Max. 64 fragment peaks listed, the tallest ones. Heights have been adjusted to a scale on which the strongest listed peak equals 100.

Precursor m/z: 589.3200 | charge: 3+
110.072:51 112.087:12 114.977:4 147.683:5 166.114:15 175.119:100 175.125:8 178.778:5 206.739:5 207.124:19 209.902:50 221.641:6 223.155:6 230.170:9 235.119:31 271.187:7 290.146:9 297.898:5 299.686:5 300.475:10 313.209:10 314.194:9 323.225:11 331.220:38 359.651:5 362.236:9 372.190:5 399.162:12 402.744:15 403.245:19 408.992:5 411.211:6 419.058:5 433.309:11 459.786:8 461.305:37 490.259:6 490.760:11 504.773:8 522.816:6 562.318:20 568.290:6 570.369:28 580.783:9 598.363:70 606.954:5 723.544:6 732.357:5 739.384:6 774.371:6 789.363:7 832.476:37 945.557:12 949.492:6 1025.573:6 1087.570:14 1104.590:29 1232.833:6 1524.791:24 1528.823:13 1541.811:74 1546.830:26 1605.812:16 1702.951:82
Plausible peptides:
1. [TMTpro]-GVHPHIVEM[Oxidation]DRR - near certain, 99%
Mods: a TMTpro tag on the N-terminus and oxidation on M9
Molecular formula: C69[13C]7H125N23[15N]2O21S
Explained intensity: 43%
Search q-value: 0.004
Species: Python bivittatus
Measured neutral mass: 1764.938 Da
Order not shown by the fragments: P4-H5, E8-D10
Fragment matches:
110.072 51 imm. H
112.087 12 imm. R-NH3
114.977 4 unassigned
147.683 5 unassigned
166.114 15 y(2)^2
175.119 100 y(1)
175.125 8 unassigned
178.778 5 unassigned
206.739 5 unassigned
207.124 19 unassigned
209.902 50 unassigned
221.641 6 unassigned
223.155 6 unassigned
230.170 9 unassigned
235.119 31 unassigned
271.187 7 unassigned
290.146 9 unassigned
297.898 5 unassigned
299.686 5 b(3)^2
300.475 10 unassigned
313.209 10 y(2)-H2O
314.194 9 y(2)-NH3
323.225 11 unassigned
331.220 38 y(2)
359.651 5 unassigned
362.236 9 b(1)
372.190 5 unassigned
399.162 12 unassigned
402.744 15 unassigned
403.245 19 unassigned
408.992 5 unassigned
411.211 6 unassigned
419.058 5 unassigned
433.309 11 a(2)
459.786 8 unassigned
461.305 37 b(2)
490.259 6 unassigned
490.760 11 unassigned
504.773 8 unassigned
522.816 6 b(7)^2
562.318 20 unassigned
568.290 6 unassigned
570.369 28 a(3)
580.783 9 unassigned
598.363 70 b(3)
606.954 5 unassigned
723.544 6 unassigned
732.357 5 unassigned
739.384 6 unassigned
774.371 6 unassigned
789.363 7 unassigned
832.476 37 b(5)
945.557 12 b(6)
949.492 6 unassigned
1025.573 6 unassigned
1087.570 14 unassigned
1104.590 29 y(9)-CH4SO
1232.833 6 unassigned
1524.791 24 unassigned
1528.823 13 unassigned
1541.811 74 unassigned
1546.830 26 unassigned
1605.812 16 unassigned
1702.951 82 unassigned

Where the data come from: The sample analysed here came from Python bivittatus. Conditions of this sample: material: heart ventricle tissue; mixed: pooled feeding timepoints (TMT multiplex). enzyme=trypsin. The measurements were made on Q Exactive HF-X. Fragment peaks have been charge-reduced to 1+ wherever their charge could be determined.